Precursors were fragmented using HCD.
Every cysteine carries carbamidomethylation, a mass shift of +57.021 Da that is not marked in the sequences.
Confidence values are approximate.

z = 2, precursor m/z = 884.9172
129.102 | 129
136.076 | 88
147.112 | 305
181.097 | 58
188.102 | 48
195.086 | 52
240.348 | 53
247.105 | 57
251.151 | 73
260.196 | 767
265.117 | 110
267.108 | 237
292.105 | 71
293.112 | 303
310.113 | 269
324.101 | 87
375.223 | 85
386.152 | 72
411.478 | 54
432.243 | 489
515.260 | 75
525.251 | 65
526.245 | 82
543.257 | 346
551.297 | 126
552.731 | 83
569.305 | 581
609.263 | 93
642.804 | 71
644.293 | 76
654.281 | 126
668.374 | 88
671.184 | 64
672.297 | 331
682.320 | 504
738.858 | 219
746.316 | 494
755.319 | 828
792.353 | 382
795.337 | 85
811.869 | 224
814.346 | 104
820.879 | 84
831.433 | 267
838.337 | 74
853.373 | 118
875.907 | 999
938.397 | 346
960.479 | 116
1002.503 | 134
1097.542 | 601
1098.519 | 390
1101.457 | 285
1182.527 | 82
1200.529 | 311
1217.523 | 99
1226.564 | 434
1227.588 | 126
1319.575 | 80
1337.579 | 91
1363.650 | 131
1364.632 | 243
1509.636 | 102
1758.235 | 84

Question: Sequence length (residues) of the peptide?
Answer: 14 residues long.

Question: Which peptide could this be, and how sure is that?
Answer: EYIHEHEYVHGDIK [0.99]

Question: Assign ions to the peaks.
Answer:
875.907: precursor-H2O^2
755.319: b12^2
260.196: y2
1097.542: y9
569.305: y5
682.320: y11^2
746.316: b12-H2O^2
432.243: y4
1226.564: y10
543.257: b4
938.397: b7
672.297: b5
1200.529: b9
147.112: y1
293.112: b2
1101.457: b8
310.113: internal HGD
831.433: y7
267.108: internal HE
811.869: b13^2
738.858: y12^2
1363.650: y11
129.102: y1-H2O
654.281: b5-H2O
551.297: y5-H2O
960.479: y8
265.117: a2
1509.636: b12
1337.579: b10
136.076: Imm-Y
668.374: y6
375.223: y3
1182.527: b9-H2O
1319.575: b10-H2O
515.260: a4
251.151: internal IH
525.251: b4-H2O
195.086: internal HG

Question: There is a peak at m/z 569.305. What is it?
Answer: At m/z 569.305: y5, corresponding to the last 5 residues (HGDIK), charge 1+.